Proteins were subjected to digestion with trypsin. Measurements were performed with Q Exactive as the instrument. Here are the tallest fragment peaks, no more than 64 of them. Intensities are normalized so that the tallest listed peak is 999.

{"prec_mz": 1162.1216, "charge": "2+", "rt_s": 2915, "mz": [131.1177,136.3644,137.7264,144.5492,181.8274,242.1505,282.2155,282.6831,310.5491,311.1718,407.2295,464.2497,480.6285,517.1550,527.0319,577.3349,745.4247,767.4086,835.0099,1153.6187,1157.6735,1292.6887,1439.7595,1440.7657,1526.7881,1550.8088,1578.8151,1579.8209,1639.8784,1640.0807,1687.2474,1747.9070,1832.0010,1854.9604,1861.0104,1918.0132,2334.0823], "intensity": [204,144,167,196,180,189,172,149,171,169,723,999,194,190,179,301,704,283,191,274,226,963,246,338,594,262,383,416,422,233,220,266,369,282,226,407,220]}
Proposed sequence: LQGGLSQLSFPLSVEPALGPYK plus a sodium ion in place of a proton (+21.982 Da), site not determined
How sure: 40%
Close rivals: something unlisted - 60%
Interpreted peaks: 242.1505 b2, 407.2295 y3, 464.2497 y4, 577.3349 y5, 745.4247 y7, 1292.6887 y12, 1439.7595 y13, 1440.7657 y13 isotope, 1526.7881 y14, 1578.8151 b15, 1579.8209 b15 isotope, 1639.8784 y15, 1854.9604 y17